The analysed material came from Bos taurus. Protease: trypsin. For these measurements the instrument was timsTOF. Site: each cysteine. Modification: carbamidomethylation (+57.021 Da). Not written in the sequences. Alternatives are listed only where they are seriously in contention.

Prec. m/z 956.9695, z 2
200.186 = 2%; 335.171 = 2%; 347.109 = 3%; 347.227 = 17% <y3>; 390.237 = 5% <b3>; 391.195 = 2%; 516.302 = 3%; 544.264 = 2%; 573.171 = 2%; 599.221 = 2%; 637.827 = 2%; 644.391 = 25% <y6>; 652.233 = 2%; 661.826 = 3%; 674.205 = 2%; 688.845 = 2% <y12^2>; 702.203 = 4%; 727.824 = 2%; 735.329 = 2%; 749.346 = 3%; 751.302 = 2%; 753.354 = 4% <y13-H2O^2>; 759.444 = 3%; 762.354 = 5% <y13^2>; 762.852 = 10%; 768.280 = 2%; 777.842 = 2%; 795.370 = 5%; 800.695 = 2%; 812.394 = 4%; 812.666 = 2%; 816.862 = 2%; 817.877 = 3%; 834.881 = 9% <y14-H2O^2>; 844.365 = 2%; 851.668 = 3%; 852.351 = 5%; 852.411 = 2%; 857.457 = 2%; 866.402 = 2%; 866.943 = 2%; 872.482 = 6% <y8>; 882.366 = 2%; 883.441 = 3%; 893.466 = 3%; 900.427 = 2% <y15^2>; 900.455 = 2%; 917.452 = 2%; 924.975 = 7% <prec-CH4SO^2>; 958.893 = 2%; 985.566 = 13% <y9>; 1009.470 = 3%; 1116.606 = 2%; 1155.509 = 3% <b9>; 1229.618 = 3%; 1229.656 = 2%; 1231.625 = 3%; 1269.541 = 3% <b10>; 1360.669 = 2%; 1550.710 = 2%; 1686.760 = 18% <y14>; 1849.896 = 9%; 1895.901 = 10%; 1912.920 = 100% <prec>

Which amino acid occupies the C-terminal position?
That is lysine (K).

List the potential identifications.
1) ILYM[+15.9949]M[+15.9949]DEINNPSLTVK	99%

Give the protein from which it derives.
Cytochrome c oxidase subunit 2 (MT-CO2, P68530), residues 83 to 98 (other genes whose proteins hold it: 2).

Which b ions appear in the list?
b3, b9 and b10.